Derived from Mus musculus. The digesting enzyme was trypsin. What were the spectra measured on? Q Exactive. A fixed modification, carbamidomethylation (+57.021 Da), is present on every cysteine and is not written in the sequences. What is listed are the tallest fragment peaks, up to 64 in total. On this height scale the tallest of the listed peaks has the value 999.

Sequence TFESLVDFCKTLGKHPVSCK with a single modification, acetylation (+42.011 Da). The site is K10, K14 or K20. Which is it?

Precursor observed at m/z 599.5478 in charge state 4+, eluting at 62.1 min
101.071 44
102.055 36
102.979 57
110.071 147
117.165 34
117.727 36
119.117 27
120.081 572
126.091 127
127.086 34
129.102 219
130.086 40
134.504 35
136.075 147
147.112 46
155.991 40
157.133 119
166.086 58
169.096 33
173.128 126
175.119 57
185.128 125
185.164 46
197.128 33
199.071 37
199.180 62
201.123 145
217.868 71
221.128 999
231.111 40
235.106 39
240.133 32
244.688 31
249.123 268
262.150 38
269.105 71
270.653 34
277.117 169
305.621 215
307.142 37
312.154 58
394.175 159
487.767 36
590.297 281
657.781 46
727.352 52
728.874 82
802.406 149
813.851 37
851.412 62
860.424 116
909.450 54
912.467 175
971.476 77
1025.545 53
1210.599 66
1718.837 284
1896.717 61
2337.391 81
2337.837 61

The modification is assigned to K10: TFESLVDFCK[Acetyl]TLGKHPVSCK. Supporting ion data: y8 at 912.467 and y9 at 1025.545. Fit: K10, not K14. Looking at y3 at 394.175, y5 at 590.297 and y8 at 912.467, the match is with K10, not with K20.

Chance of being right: 0.99
Fragment matches: 102.055 (Imm-E), 110.071 (Imm-H), 120.081 (Imm-F), 126.091 (Imm-K(ac)-NH3), 129.102 (y1-H2O), 130.086 (y1-NH3), 147.112 (y1), 173.128 (internal SL-CO), 197.128 (internal PV), 201.123 (internal SL), 221.128 (a2), 231.111 (b2-H2O), 249.123 (b2), 277.117 (internal FE), 307.142 (y2), 394.175 (y3), 590.297 (y5), 727.352 (y6), 728.874 (y12++), 802.406 (y13++), 851.412 (y14-NH3++), 909.450 (y15++), 912.467 (y8), 1025.545 (y9), 1718.837 (y14)